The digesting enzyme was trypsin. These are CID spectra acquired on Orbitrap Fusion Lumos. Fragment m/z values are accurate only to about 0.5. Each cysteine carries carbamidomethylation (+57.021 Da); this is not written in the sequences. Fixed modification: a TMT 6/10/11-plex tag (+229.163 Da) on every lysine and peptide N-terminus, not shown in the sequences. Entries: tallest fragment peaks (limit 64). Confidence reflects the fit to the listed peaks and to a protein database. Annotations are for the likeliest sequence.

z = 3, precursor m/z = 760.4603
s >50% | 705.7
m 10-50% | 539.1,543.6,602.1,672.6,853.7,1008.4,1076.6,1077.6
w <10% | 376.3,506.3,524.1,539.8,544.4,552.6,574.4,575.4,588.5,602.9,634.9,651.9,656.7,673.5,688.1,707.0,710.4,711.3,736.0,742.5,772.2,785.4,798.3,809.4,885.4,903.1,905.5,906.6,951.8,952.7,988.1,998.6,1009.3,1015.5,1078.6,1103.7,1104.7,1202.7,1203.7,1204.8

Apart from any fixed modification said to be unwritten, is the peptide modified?
No, there is none to report.

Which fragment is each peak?
y5 (574.4), y5 isotope (575.4), b11++ (688.1), b14++ (853.7), b16++ (951.8), b17++ (1008.4), y10 (1103.7)

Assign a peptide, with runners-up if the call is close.
1. LLEVAPARPVVPAYPVLVF: 98%